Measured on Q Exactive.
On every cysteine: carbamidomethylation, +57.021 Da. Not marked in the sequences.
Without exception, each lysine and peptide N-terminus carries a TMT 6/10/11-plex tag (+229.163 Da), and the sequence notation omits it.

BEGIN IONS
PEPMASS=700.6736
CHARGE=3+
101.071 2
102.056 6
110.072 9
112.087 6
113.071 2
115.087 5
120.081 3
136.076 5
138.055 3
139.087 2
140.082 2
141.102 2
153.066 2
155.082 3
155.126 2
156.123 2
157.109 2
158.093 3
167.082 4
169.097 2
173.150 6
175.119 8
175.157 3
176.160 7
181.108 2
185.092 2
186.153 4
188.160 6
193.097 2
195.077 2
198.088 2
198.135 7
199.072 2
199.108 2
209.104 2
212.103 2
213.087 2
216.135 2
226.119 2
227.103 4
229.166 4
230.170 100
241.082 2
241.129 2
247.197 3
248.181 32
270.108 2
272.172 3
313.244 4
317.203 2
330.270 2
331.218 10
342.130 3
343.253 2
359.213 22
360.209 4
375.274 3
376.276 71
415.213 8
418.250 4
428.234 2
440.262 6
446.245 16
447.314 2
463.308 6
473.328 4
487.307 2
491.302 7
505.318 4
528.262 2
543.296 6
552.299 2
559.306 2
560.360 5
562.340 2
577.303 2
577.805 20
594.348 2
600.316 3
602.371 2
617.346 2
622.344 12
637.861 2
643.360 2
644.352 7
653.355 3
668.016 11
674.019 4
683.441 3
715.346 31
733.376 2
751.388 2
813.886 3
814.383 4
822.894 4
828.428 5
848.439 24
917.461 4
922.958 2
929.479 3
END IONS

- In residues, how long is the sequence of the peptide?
  It contains 14 residues.

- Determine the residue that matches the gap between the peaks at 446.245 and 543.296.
  The difference is 97.051, which corresponds to proline (P), residue mass 97.053.

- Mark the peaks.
  376.28 [y1] | 491.30 [y2] | 622.34 [y3] | 751.39 [y4] | 848.44 [y5] | 359.21 [b1] | 446.25 [b2] | 543.30 [b3] | 600.32 [b4] | 715.35 [b5] | 828.43 [b6] | 929.48 [b7] | 733.38 [y4-H2O] | 917.46 [y6-H3PO4] | 644.35 [y9-H3PO4^2+] | 428.23 [b2-H2O] | 577.81 [b9-H3PO4^2+] | 813.89 [b13-H3PO4^2+] | 331.22 [a1] | 418.25 [a2] | 668.02 [precursor-H3PO4^3+] | 155.08 [int(PG)] | 167.08 [int(SP-H2O)] | 185.09 [int(SP)] | 199.11 [int(PE-CO)] | 227.10 [int(PE)] | 270.11 [int(PGD)] | 102.06 [imm E] | 112.09 [imm R-NH3] | 230.17 [intact tag] | 814.38 [b13-H3PO4^2+ 13C]

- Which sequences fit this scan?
  ESPGDLTRS[+79.9663]PEMDK [almost certain, 98%]

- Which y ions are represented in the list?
  y1, y2, y3, y4 and y5.

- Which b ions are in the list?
  b1, b2, b3, b4, b5, b6 and b7.